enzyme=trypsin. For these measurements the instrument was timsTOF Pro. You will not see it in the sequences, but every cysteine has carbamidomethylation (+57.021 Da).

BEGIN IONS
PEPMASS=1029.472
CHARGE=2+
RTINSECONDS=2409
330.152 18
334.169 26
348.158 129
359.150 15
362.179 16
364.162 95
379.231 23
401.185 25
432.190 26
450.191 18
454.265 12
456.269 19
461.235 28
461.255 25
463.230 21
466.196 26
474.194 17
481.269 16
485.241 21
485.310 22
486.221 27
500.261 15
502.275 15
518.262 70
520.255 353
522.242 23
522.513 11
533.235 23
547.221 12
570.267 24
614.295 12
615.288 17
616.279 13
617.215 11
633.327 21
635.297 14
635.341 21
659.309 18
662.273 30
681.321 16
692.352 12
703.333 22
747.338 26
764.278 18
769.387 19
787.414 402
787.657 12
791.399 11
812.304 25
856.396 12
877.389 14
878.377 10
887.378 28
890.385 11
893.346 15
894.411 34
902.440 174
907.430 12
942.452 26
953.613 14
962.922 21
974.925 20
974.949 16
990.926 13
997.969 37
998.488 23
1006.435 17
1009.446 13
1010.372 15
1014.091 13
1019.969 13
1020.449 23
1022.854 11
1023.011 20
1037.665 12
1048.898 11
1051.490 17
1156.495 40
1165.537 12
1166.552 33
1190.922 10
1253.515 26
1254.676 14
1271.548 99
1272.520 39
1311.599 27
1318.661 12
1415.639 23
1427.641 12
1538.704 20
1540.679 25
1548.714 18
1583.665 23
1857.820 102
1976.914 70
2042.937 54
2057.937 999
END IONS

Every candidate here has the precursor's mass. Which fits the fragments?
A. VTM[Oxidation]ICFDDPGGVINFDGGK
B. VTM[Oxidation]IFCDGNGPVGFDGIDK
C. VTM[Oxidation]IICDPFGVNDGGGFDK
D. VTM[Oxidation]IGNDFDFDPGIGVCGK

Answer: D
b and y ions matched: 3 for A, 3 for B, 3 for C and 18 for D.

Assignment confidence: secure
Marked peaks: 330.152 b3-H2O, 348.158 b3, 364.162 y3, 432.190 int(M[Oxidation]IGN), 454.265 b5-CH4SO, 461.235 b4, 463.230 y4, 500.261 b5-H2O, 518.262 b5, 520.255 y5, 614.295 b6-H2O, 615.288 b6-NH3, 633.327 y6, 747.338 b7, 787.414 y8, 877.389 b8-NH3, 894.411 b8, 902.440 y9, 1009.446 b9, 1020.449 p-H2O(2+), 1156.495 b10, 1253.515 b11-H2O, 1271.548 b11, 1311.599 y12, 1538.704 b14, 1540.679 y14, 1857.820 y17, 2057.937 p